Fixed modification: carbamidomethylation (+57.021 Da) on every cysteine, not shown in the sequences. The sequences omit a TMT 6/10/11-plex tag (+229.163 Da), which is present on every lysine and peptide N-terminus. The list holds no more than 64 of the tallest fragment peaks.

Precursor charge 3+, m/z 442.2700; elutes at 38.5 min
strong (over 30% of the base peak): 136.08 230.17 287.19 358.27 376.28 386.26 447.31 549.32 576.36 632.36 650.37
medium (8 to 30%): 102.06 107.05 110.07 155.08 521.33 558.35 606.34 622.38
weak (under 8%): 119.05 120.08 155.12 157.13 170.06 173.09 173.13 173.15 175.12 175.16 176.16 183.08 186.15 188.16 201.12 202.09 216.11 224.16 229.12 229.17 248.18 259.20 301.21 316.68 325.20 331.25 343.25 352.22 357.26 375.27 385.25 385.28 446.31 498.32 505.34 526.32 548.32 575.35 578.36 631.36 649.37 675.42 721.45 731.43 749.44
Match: GVYTVEAK, confident
Formula: C55[13C]8H103N11[15N]2O17
Monoisotopic mass: 1323.7804 Da
Error: +5.9 ppm
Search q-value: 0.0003
Fragment matches:
y_1 376.28
y_2 447.31
y_2²⁺ 224.16
y_3 576.36
y_4 675.42
b_1 287.19
b_2 386.26
b_3 549.32
b_4 650.37
b_5 749.44
y_3-H2O 558.35
b_4-H2O 632.36
b_5-H2O 731.43
a_1 259.20
a_2 358.27
a_3 521.33
a_4 622.38
a_5 721.45
int. TV-CO 173.13
int. TV 201.12
int. VE 229.12
imm E 102.06
imm Y 136.08
whole tag 230.17

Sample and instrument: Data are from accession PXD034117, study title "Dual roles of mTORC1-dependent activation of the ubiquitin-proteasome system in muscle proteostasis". The material is from Mus musculus. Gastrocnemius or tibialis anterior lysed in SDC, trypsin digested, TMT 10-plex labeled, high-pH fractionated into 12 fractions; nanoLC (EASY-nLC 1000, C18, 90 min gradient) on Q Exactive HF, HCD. Sample details: material: skeletal muscle. The sample was digested using trypsin. The spectra were recorded on Q Exactive HF.